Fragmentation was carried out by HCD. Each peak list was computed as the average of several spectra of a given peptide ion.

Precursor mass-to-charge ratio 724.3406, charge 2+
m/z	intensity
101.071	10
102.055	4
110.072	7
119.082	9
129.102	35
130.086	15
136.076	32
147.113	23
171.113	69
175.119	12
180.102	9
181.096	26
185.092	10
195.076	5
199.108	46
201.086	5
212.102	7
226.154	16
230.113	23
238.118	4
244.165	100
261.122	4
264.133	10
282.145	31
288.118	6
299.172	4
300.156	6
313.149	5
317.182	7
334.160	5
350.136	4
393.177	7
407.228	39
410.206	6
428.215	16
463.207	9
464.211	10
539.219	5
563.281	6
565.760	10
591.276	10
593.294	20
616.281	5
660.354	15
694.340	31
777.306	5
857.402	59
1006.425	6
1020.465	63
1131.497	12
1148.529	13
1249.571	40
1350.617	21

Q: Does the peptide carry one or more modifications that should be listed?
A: No.

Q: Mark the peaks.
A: 101.071 is imm. Q, 102.055 is imm. E, 129.102 is y1-H2O, 130.086 is y1-NH3, 136.076 is imm. Y, 147.113 is y1, 171.113 is a2, 181.096 is b2-H2O, 199.108 is b2, 212.102 is TQ-H2O internal, 226.154 is y2-H2O, 230.113 is TQ internal, 244.165 is y2, 261.122 is YP internal, 282.145 is b3-H2O, 288.118 is TGE internal, 300.156 is b3, 350.136 is GEY internal, 393.177 is TQY internal, 407.228 is y3, 410.206 is b4-H2O, 428.215 is b4, 563.281 is a5, 565.760 is y9-H2O(2+), 591.276 is b5, 593.294 is y5, 616.281 is y10-H2O(2+), 694.340 is y6, 857.402 is y7, 1020.465 is y8, 1131.497 is y9-NH3, 1148.529 is y9, 1249.571 is y10, 1350.617 is y11

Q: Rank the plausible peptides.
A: PTTQYYTGEYPK (99%)

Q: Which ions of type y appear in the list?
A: y1, y2, y3, y5, y6, y7, y8, y9, y10 and y11.

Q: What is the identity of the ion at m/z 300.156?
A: The ion observed at m/z 300.156 is b3. It represents the first 3 residues (PTT), charge 1+.

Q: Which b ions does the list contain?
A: b2, b3, b4 and b5.

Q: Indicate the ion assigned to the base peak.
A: m/z 244.165 is due to y2, that is, the last 2 residues (PK), charge 1+.